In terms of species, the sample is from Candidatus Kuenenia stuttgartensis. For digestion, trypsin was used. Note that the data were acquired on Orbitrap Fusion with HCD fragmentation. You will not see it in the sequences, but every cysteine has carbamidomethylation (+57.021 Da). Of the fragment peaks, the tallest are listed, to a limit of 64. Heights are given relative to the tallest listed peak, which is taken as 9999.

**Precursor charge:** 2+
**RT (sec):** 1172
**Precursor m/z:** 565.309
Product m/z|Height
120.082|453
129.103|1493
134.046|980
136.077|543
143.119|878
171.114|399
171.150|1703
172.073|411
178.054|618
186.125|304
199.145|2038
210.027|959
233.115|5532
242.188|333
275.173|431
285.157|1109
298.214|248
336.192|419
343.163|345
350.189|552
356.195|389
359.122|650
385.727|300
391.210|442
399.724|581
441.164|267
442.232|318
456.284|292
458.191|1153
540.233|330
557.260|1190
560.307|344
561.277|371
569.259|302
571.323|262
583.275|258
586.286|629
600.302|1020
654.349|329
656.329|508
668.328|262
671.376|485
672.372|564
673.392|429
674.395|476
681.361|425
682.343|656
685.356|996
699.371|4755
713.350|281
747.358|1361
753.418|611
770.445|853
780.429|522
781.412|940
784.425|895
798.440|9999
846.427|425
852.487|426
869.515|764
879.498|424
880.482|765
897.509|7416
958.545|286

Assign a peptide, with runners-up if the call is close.
- IKDNEVVVVD	probable

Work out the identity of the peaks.
134.046  y1
233.115  y2
242.188  b2
600.302  b5
699.371  b6
350.189  b6²⁺
798.440  b7
399.724  b7²⁺
897.509  b8
583.275  b5-NH3
681.361  b6-H2O
682.343  b6-NH3
780.429  b7-H2O
781.412  b7-NH3
391.210  b7-NH3²⁺
879.498  b8-H2O
880.482  b8-NH3
671.376  a6
770.445  a7
869.515  a8
171.150  VV-CO internal
199.145  VV internal
298.214  VVV internal
343.163  NEV internal
359.122  DNE internal
442.232  NEVV internal
458.191  DNEV internal